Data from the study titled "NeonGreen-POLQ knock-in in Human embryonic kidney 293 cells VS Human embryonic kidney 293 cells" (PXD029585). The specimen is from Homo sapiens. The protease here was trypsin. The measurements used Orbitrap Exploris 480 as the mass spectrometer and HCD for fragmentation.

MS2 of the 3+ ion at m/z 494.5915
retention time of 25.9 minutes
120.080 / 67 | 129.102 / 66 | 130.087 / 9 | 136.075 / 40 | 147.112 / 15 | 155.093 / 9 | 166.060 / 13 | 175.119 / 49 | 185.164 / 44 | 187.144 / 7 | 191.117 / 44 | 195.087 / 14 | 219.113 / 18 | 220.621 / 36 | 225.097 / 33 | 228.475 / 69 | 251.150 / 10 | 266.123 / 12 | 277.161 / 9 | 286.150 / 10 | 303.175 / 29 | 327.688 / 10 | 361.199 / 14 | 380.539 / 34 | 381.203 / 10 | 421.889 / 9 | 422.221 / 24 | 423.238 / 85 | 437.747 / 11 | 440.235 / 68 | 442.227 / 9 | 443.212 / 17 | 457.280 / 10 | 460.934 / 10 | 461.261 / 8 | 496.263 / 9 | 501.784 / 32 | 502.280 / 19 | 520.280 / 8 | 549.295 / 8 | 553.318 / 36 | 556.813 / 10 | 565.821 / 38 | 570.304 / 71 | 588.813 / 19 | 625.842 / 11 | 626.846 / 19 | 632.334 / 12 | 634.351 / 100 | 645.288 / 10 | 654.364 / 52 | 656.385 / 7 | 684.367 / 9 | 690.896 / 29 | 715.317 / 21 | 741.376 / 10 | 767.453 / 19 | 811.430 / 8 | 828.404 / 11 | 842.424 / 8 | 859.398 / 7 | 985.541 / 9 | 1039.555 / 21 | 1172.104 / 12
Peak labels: {"y1+ +R": 175.119, "y2+ +Q": 303.175, "y3+ +H": 440.235, "y3++": 220.621, "y4+ +L": 553.318, "y4++": 277.161, "y5+ +T": 654.364, "y5++": 327.688, "y6+ +L": 767.453, "y9+ +GSQ": 1039.555, "y9++": 520.280, "y10++ +H": 588.813, "y11++ +S": 632.334, "y11+++": 421.889, "b2+ +AF": 219.113, "b4+ +SH": 443.212, "b7+ +GSQ": 715.317, "b8+ +L": 828.404, "y2-NH3+": 286.150, "y3-H2O+": 422.221, "a2+": 191.117, "imm F": 120.080}
Plausible peptides:
- AFSHGSQLTLHQR (near certain)
PTMs: none
Backbone bonds with an ion: 9 of 12
Protein: Zinc finger protein 420 (ZNF420, Q8TAQ5)
Residues the ladder does not order: A1-F2, G5-Q7